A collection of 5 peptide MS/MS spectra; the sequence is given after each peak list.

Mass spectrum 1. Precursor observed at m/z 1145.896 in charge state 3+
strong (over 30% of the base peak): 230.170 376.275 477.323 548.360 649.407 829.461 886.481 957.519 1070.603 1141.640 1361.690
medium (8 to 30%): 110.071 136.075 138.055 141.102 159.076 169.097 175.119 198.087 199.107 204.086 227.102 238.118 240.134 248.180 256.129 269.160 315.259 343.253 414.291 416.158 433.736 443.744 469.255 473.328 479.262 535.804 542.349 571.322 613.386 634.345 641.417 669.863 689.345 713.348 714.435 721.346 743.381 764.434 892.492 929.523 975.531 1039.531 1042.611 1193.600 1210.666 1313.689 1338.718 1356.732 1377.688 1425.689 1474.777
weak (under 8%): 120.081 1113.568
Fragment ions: y1 376.275, y2 477.323, y3 548.360, y4 649.407, y5 764.434, y6 892.492, y7 1039.531, y11 1425.689, y11 2+ 713.348, b1 343.253, b2 414.291, b3 542.349, b4 613.386, b5 714.435, b6 829.461, b7 886.481, b8 957.519, b9 1070.603, b10 1141.640, y7-CH4SO 975.531, y9-CH4SO 1193.600, y11-CH4SO 1361.690, y12-CH4SO 1474.777, b11-H3PO4 1210.666, b13-H3PO4 1338.718, a1 315.259, a8 929.523, a9 1042.611, internal-PA-CO 141.102, internal-GT 159.076, internal-PA 169.097, internal-PAS-H2O 238.118, internal-PAS 256.129, tag ion 230.170
Sequence: [+229.1629]-IAQATDGALAS[+79.9663]GAM[+15.9949]GTGVLPASMM[+15.9949]QDTATK[+229.1629], probability 98%
Species: Chlamydomonas reinhardtii; Measured neutral mass: 3434.666 Da

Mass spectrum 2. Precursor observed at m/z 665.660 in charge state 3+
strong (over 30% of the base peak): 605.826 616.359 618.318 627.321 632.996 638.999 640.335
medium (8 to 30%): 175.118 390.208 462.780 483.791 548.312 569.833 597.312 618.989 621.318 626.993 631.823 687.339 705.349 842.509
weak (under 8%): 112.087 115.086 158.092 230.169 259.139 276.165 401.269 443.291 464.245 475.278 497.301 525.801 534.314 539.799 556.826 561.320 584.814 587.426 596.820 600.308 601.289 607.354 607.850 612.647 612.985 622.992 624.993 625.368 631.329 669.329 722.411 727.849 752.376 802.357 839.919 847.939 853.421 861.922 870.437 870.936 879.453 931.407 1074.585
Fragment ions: y1 175.118, y2 276.165, y4 464.245, y6 618.318, b2 443.291, b7 2+ 483.791, b8 2+ 548.312, b9 2+ 605.826, y1-NH3 158.092, y2-NH3 259.139, y6-H2O 600.308, y6-NH3 601.289, y7-H3PO4 687.339, y9-H3PO4 931.407, y14-H3PO4 2+ 727.849, b3-NH3 497.301, b5-NH3 722.411, b7-NH3 2+ 475.278, b8-NH3 2+ 539.799, b9-H2O 2+ 596.820, b9-NH3 2+ 597.312, b10-H3PO4 2+ 640.335, parent-H3PO4 3+ 632.996, immonium R-NH3 112.087, tag ion 230.169
Sequence: [+229.1629]-GRAPQAREDS[+79.9663]PGSTTR, probability 99%
Species: Chlamydomonas reinhardtii; Measured neutral mass: 1993.958 Da

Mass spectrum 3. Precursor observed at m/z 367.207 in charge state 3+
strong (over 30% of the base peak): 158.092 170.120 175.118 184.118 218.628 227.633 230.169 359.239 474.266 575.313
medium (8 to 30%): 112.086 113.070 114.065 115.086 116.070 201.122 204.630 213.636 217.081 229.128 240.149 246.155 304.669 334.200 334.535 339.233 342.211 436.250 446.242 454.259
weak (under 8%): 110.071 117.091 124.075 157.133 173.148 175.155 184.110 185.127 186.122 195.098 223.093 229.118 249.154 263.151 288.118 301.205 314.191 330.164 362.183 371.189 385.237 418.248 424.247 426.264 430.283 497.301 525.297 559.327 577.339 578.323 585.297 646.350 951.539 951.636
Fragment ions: y1 175.118, y2 246.155, y3 359.239, y4 474.266, y5 575.313, y6 646.350, b1 2+ 184.118, b2 454.259, b2 2+ 227.633, b3 525.297, b3 2+ 263.151, b5 2+ 371.189, y1-NH3 158.092, y2-NH3 229.128, y3-NH3 342.211, b2-H2O 436.250, b2-H2O 2+ 218.628, b4-H2O 2+ 304.669, b5-H2O 2+ 362.183, a1 339.233, a2 426.264, a3 497.301, internal-LA-CO 157.133, internal-LA 185.127, internal-DL-CO 201.122, internal-TD 217.081, internal-DL 229.118, internal-ATD 288.118, internal-TDL 330.164, immonium H 110.071, immonium R-NH3 112.086, tag ion 230.169
Sequence: [+229.1629]-HSATDLAR, probability 99%
Species: Chlamydomonas reinhardtii; Measured neutral mass: 1098.599 Da

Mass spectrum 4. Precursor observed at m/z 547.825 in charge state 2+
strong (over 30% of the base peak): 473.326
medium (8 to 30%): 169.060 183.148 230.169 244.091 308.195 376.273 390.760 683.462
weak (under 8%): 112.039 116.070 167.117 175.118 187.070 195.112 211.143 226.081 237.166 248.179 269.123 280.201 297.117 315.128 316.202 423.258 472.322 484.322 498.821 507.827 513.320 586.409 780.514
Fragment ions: y1 376.273, y2 473.326, y3 586.409, y4 683.462, y5 780.514, y5 2+ 390.760, b2 187.070, b3 244.091, b4 315.128, b2-H2O 169.060, b3-H2O 226.081, b4-H2O 297.117, internal-PP-CO 167.117, internal-PI-CO 183.148, internal-PP 195.112, internal-PI 211.143, internal-PPI 308.195, tag ion 230.169
Sequence: [+42.0106]-SGGAPPIPK[+229.1629], probability 99%
Species: Chlamydomonas reinhardtii; Measured neutral mass: 1093.635 Da

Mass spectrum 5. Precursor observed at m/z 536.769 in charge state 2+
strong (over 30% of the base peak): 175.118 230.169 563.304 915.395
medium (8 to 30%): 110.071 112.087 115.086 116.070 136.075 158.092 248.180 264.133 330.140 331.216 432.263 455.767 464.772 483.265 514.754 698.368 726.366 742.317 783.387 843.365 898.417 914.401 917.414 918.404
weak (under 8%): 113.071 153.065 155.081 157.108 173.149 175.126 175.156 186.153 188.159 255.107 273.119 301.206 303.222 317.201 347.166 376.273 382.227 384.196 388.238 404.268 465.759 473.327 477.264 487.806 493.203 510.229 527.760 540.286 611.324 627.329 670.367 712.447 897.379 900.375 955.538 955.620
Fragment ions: y1 175.118, y3 347.166, y4 510.229, y6 742.317, b1 331.216, b2 432.263, b3 563.304, b4 726.366, b5 783.387, b6 898.417, y1-H2O 157.108, y1-NH3 158.092, y2-NH3 273.119, y3-NH3 330.140, y4-NH3 493.203, a1 303.222, a2 404.268, a4 698.368, parent-H2O 2+ 527.760, immonium R-NH3 112.087, immonium Y 136.075, tag ion 230.169
Sequence: [+229.1629]-TTMYGDR, probability 98%
Species: Chlamydomonas reinhardtii; Measured neutral mass: 1071.523 Da

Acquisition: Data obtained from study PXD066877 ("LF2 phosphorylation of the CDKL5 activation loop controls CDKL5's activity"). Sampled organism(s): Chlamydomonas reinhardtii. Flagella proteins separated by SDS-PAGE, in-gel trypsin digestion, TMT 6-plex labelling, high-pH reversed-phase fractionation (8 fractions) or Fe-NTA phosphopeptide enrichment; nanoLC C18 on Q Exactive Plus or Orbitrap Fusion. Proteins were digested with trypsin. For these spectra the fragmentation method was HCD.